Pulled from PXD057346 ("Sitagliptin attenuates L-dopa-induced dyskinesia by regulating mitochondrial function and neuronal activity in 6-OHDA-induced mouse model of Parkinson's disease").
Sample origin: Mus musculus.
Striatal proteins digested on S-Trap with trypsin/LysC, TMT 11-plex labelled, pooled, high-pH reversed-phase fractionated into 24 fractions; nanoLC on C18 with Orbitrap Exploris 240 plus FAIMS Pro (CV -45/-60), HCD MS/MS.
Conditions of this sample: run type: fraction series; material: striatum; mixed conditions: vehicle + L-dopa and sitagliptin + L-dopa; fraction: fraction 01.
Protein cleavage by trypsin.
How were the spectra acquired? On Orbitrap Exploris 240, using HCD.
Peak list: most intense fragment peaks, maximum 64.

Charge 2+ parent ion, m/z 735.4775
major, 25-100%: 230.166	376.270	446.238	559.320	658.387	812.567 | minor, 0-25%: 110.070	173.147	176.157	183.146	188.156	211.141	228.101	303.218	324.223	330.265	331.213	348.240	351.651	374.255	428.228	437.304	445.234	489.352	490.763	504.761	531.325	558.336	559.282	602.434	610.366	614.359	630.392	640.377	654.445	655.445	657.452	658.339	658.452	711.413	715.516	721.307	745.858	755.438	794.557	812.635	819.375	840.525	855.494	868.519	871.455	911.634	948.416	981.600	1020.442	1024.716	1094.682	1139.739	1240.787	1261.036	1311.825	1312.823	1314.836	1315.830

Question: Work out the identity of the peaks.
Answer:
812.567	y5
446.238	b2
559.320	b3
658.387	b4
230.166	intact tag
376.270	y1
489.352	y2
630.392	a4
602.434	y3
868.519	b6
981.600	b7
324.223	int(PLL)
911.634	y6
331.213	b1
211.141	int(PL)
531.325	a3
715.516	y4
755.438	b5
1024.716	y7
303.218	a1
437.304	int(PLLL)
1094.682	b8
840.525	a6
183.146	int(PL-CO)
1139.739	y8
640.377	b4-H2O
428.228	b2-H2O

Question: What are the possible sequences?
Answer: (+229.16)-TDLVPLLLK(+229.16)
Posterior probability: 0.99
Close rivals: -
Likely interfering peptide: (+229.16)-EC(+57.02)NSVEALM(+15.99)EC(+57.02)C(+57.02)VNALVTSFK(+229.16) (4+), giving y3 610.366, y4 711.413, b5 819.375, b6 948.416